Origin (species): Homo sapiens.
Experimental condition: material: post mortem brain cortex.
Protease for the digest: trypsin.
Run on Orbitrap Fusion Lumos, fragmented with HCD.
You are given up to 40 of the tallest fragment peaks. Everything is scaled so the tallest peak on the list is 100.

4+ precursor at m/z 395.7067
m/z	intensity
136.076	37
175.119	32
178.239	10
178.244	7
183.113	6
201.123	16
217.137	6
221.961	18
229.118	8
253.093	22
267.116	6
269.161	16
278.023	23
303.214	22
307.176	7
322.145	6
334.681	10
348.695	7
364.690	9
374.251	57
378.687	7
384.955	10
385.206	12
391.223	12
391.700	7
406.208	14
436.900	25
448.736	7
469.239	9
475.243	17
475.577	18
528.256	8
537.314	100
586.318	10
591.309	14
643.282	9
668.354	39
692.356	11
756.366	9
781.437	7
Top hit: [+43.0058]-LDHKFDLMYAKR (75%) or LDHK[+43.0058]FDLMYAKR (5%)
Too few site-determining ions to place the modification firmly.
Neutral mass: 1578.798 Da
Interpreted peaks for the first candidate: 175.119 -> y1+ +R; 303.214 -> y2+ +K; 374.251 -> y3+ +A; 537.314 -> y4+ +Y; 269.161 -> y4++; 668.354 -> y5+ +M; 334.681 -> y5++; 781.437 -> y6+ +L; 391.223 -> y6++; 448.736 -> y7++ +D; 586.318 -> y9++ +KF; 436.900 -> y10+++ +H; 475.243 -> y11+++ +D; 469.239 -> b11+++; 201.123 -> int DL-CO; 229.118 -> int DL; 253.093 -> int DH; 528.256 -> int DHKF; 136.076 -> imm Y; 475.577 -> y11+++ M+1